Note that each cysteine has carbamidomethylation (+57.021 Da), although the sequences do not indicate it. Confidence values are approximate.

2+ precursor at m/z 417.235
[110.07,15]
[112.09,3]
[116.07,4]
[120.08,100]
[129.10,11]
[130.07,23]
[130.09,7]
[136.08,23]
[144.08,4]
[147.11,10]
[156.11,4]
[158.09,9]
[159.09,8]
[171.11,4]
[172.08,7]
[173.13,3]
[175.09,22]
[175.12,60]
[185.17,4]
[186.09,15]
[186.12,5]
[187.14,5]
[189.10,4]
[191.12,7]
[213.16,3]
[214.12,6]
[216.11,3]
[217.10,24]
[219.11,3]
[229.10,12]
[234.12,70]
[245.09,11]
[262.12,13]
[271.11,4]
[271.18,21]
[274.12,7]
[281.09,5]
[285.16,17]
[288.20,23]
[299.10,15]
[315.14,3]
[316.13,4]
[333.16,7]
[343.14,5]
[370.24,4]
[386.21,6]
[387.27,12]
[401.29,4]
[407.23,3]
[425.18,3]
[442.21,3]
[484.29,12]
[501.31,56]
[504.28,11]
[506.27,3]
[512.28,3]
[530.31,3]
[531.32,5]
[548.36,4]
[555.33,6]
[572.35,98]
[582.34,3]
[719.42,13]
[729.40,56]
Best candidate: NFANVIR
Confidence: 55%
Also possible: NFANVLR - 45%
Mass alone cannot separate the I and L versions.
Neutral mass: 832.455 Da
Matched peaks under the best match: imm R-17 at 112.09; imm F at 120.08; y1-17 at 158.09; y1 at 175.12; int(VI-28) at 185.17; int(AN) at 186.09; int(NV-28) at 186.12; int(FA-28) at 191.12; int(VI) at 213.16; int(NV) at 214.12; int(FA) at 219.11; a2 at 234.12; b2-17 at 245.09; b2 at 262.12; y2-17 at 271.18; int(ANV) at 285.16; y2 at 288.20; b3-18 at 315.14; b3-17 at 316.13; b3 at 333.16; y3-17 at 370.24; y3 at 387.27; y4-17 at 484.29; y4 at 501.31; y5-17 at 555.33; y5 at 572.35; y6 at 719.42

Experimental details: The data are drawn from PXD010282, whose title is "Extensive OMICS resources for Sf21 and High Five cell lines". Organisms in this study: Spodoptera frugiperda and Trichoplusia ni. Sample conditions: strain: Sf21; material: cells; extract: tryptic peptides, high pH reversed-phase prefractionated; method: MaxQuant Andromeda peak list, HCD FTMS. Proteolysis: trypsin. The software merged each recognised isotope cluster into one peak at charge 1.